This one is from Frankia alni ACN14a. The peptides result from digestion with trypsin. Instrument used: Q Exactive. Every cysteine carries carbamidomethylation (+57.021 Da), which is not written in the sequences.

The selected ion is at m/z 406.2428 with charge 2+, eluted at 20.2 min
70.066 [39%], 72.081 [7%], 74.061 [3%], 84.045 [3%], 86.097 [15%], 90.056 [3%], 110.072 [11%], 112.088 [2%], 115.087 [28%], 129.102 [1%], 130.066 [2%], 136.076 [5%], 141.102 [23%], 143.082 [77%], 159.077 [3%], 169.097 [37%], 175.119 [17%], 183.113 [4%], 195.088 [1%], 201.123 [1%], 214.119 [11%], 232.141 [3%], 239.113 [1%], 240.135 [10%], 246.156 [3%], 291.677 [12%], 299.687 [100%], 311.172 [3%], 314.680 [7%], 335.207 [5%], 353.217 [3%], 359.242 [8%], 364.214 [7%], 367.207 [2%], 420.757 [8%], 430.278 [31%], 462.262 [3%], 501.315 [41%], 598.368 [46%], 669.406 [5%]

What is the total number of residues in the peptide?
The peptide is 9 residues long.

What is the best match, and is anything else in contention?
AAAPAALAR
How sure: 0.99

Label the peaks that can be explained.
70.066,immonium P
86.097,immonium L/I
112.088,immonium R-NH3
115.087,a2
141.102,int AP-CO
143.082,b2
169.097,int AP
175.119,y1
214.119,b3
240.135,int AAP
246.156,y2
299.687,y6^2
311.172,b4
335.207,y7^2
353.217,int PAAL
359.242,y3
430.278,y4
501.315,y5
598.368,y6
669.406,y7